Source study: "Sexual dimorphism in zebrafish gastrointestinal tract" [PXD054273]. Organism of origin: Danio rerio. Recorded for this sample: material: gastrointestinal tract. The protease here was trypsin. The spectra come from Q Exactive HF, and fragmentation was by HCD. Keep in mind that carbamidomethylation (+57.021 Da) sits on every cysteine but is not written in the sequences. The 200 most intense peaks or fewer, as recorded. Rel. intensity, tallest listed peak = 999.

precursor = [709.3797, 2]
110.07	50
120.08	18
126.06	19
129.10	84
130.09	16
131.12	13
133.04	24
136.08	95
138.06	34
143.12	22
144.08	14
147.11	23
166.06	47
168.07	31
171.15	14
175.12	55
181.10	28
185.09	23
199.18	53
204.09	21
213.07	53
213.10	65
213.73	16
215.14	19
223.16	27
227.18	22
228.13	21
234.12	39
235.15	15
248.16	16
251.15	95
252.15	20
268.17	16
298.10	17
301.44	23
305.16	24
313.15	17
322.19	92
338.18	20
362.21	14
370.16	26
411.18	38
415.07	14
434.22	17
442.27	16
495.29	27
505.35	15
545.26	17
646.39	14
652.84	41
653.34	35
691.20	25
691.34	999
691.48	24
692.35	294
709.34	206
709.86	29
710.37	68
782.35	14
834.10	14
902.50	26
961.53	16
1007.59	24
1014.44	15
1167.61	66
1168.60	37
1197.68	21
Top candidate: IHCVVYVIDATK (prob. 99%)
Modifications: only the fixed ones; Molecular formula: C64H104N16O18S; Error: +0.9 ppm; Neutral mass: 1416.745 Da; Order taken from the database: V4-Y6, V7-I8, D9-A10
Ions assigned:
* 147.11 = y1 +K
* 248.16 = y2 +T
* 434.22 = y4 +DA
* 646.39 = y6 +VI
* 1007.59 = y9 +VVY
* 1167.61 = y10 +C
* 652.84 = y11 2+ +H
* 251.15 = b2 +IH
* 411.18 = b3 +C
* 129.10 = y1-H2O
* 130.09 = y1-NH3
* 495.29 = y9-H2O 2+
* 223.16 = a2
* 110.07 = imm(H)
* 133.04 = imm(C(cam))
* 136.08 = imm(Y)
* 252.15 = b2 isotope
* 653.34 = y11 2+ isotope
* 1168.60 = y10 isotope